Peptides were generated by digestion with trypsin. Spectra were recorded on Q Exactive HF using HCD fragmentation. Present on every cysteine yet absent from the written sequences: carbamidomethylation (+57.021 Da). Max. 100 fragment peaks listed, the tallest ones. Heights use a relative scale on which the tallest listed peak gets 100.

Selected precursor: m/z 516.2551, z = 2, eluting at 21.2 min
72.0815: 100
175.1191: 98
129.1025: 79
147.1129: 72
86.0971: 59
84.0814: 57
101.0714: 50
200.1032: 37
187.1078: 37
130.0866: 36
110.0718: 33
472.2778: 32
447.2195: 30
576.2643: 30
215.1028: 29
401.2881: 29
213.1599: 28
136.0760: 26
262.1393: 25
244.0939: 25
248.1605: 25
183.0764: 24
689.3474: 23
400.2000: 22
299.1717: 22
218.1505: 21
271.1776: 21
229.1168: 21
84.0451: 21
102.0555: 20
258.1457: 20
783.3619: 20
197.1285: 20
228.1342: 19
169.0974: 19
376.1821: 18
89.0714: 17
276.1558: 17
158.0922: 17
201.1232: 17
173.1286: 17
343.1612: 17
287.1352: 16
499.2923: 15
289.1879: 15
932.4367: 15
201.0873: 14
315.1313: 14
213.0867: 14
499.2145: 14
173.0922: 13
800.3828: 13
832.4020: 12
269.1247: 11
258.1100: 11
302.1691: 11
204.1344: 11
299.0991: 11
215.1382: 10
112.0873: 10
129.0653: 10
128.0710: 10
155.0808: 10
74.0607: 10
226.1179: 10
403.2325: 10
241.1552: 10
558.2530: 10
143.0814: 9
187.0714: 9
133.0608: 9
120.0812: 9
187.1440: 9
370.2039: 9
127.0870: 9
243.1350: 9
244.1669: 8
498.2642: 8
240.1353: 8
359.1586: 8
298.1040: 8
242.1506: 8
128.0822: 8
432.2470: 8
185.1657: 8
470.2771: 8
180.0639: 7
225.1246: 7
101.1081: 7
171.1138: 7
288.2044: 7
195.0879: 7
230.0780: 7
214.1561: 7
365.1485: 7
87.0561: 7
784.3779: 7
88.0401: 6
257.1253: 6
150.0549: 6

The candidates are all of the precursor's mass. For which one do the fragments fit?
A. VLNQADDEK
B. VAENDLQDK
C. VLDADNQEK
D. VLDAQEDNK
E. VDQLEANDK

E, peptide VDQLEANDK. The b and y ion matches total 4 for A, 4 for B, 4 for C, 4 for D and 9 for E.

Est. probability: 0.99
Assignments:
imm. V	72.0815
imm. E-H2O	84.0451
imm. K-NH3	84.0814
imm. L/I	86.0971
imm. N	87.0561
imm. D	88.0401
imm. Q	101.0714
imm. K	101.1081
imm. E	102.0555
y1-H2O	129.1025
y1-NH3	130.0866
y1	147.1129
a2	187.1078
b2	215.1028
y2	262.1393
internal-EAN	315.1313
b3	343.1612
y3-NH3	359.1586
y3	376.1821
y7-H2O^2	400.2000
y4	447.2195
y5-H2O	558.2530
y5	576.2643
y6	689.3474
y7-NH3	800.3828
y8	932.4367